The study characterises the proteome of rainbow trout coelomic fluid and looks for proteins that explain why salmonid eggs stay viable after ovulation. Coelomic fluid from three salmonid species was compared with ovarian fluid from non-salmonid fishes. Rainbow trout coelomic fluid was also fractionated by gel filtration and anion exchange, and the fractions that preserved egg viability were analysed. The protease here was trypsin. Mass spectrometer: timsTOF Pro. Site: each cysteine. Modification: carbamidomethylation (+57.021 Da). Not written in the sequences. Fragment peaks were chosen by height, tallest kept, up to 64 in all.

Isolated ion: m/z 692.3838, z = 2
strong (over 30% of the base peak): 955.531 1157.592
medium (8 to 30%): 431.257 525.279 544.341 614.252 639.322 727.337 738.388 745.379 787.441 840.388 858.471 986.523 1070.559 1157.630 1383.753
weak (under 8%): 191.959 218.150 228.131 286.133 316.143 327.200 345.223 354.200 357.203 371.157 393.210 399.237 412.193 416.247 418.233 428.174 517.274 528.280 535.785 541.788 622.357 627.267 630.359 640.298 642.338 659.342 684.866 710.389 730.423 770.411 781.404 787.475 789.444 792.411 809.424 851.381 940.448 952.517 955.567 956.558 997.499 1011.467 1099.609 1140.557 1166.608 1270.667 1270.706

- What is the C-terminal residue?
  K = lysine.

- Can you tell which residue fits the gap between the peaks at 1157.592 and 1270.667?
  The gap is 113.075, which matches leucine or isoleucine (L/I), residue mass 113.084.

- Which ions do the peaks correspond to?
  {"y2": 218.150, "int LN": 228.131, "int LNV": 327.200, "y6-NH3(2+)": 357.203, "int SDPA": 371.157, "int PAGW": 412.193, "y4": 431.257, "int PAGWL": 525.279, "y10(2+)": 535.785, "y5": 544.341, "int PAGWLN": 639.322, "y6": 730.423, "y7-NH3": 770.411, "y7": 787.441, "y8": 858.471, "y9": 955.531, "y10": 1070.559, "y11-NH3": 1140.557, "y11": 1157.592, "b11": 1166.608, "y12": 1270.667, "precursor": 1383.753}

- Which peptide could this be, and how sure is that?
  IISDPAGWLNVAK
Conf.: secure, 99%